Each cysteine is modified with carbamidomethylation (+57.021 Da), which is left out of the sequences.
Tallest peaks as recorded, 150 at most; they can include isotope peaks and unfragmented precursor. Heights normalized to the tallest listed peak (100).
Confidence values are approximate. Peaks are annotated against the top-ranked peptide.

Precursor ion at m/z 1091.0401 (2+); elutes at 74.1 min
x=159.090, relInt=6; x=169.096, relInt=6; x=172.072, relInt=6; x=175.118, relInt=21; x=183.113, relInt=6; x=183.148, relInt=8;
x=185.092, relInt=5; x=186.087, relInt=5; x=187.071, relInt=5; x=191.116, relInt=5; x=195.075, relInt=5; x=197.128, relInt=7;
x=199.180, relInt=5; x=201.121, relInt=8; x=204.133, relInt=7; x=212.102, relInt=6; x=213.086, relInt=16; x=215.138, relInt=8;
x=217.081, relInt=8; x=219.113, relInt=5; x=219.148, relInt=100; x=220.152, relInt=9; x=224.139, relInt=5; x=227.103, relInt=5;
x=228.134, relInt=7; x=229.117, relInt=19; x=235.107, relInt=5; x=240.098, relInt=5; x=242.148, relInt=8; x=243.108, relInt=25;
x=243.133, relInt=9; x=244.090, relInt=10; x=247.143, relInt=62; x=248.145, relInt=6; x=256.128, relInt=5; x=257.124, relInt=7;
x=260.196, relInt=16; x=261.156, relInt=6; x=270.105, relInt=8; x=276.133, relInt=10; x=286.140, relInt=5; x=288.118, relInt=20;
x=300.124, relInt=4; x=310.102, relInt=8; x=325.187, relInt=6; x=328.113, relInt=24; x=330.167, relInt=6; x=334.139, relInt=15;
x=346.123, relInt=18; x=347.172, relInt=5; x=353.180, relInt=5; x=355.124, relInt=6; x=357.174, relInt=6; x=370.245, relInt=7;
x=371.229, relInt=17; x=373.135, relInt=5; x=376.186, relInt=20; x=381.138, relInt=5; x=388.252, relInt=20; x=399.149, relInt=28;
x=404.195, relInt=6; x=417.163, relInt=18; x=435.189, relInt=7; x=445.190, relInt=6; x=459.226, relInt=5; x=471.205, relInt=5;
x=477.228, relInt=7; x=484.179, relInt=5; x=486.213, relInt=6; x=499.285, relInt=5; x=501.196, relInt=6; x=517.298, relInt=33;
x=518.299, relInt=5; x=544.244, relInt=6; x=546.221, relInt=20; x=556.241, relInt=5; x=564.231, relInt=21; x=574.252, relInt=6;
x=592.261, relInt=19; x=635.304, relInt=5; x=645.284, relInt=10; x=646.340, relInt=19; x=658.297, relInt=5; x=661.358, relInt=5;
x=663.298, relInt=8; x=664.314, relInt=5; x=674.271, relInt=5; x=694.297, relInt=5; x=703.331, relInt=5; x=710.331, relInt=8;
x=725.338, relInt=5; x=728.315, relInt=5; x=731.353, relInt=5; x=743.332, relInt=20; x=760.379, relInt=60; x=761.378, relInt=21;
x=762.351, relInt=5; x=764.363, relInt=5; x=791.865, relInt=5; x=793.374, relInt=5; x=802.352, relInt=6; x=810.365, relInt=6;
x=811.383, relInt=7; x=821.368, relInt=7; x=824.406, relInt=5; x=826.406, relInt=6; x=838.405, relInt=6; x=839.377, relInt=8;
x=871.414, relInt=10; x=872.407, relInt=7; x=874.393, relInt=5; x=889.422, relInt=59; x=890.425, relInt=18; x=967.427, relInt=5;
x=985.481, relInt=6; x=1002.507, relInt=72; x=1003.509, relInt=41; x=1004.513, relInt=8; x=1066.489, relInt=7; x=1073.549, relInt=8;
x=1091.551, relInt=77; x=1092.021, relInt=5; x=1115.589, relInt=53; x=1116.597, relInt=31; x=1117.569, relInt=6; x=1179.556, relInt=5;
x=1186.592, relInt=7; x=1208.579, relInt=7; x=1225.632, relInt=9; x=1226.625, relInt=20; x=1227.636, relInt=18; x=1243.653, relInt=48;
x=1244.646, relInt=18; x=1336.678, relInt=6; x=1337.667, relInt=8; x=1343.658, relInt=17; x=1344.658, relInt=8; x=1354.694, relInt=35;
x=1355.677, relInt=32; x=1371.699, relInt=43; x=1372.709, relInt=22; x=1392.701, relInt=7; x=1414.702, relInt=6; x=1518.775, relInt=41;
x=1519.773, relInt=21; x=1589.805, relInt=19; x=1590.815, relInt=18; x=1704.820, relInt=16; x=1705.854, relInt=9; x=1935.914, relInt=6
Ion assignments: 219.148 is a2, 1002.507 is y8, 247.143 is b2, 760.379 is y6, 889.422 is y7, 1115.589 is y9, 1243.653 is y10, 1371.699 is y11, 1003.509 is y8 13C, 1518.775 is y12, 1354.694 is y11-NH3, 517.298 is y4, 1116.597 is y9 13C, 328.113 is ETD-H2O internal, 1372.709 is y11 13C, 761.378 is y6 13C, 1519.773 is y12 13C, 1226.625 is y10-NH3, 376.186 is b3, 288.118 is TDA internal, 388.252 is y3, 1589.805 is y13, 646.340 is y5, 229.117 is VE internal, 592.261 is b5, 1590.815 is y13 13C, 890.425 is y7 13C, 1227.636 is y10-NH3 13C, 417.163 is ETDA internal, 346.123 is ETD internal, 1244.646 is y10 13C, 371.229 is y3-NH3, 260.196 is y2, 1704.820 is y14, 334.139 is DAF internal, 276.133 is FQ internal, 871.414 is y7-H2O, 244.090 is EN internal, 645.284 is b6-H2O, 1225.632 is y10-H2O, 220.152 is a2 13C, 243.133 is LE internal, 242.148 is QL internal, 201.121 is VE-CO internal, 663.298 is b6, 1004.513 is y8 13C2, 217.081 is TD internal, 270.105 is TDA-H2O internal, 215.138 is LE-CO internal, 1066.489 is b9, 435.189 is TDAF internal, 370.245 is y3-H2O, 477.228 is b4, 257.124 is QQ internal, 501.196 is NEEQ internal, 445.190 is VETD internal, 330.167 is VET internal, 810.365 is b7, 574.252 is b5-H2O, 355.124 is ENE-H2O internal, 248.145 is b2 13C, 985.481 is y8-NH3, 357.174 is LEN internal, 635.304 is a6, 1179.556 is b10, 499.285 is y4-H2O, 373.135 is ENE internal, 187.071 is DA internal, 459.226 is b4-H2O, 518.299 is y4 13C, 191.116 is AF-CO internal, 347.172 is AFQ internal, 219.113 is AF internal
ID: FVETDAFQQLLENEEQLK
Confidence: 99%
PTMs: none; Molecular formula: C97H149N23O34; Calculated mass: 2180.0637 Da; Precursor error: +0.9 ppm; Intensity explained: 67%; Backbone bonds with an ion: 15 of 17; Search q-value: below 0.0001; Protein: Uncharacterized protein (PHATRDRAFT_50191, B7GD91); Position in protein: 111-128; Measured neutral mass: 2180.066 Da; Residues the ladder does not order: F1-V2, L17-K18

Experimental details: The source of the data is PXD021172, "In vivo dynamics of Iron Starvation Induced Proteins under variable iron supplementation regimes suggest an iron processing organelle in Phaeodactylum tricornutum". The analysed material came from Phaeodactylum tricornutum. Sample conditions: material: cells. Protease for the digest: trypsin. The measurements were made on Q Exactive Plus.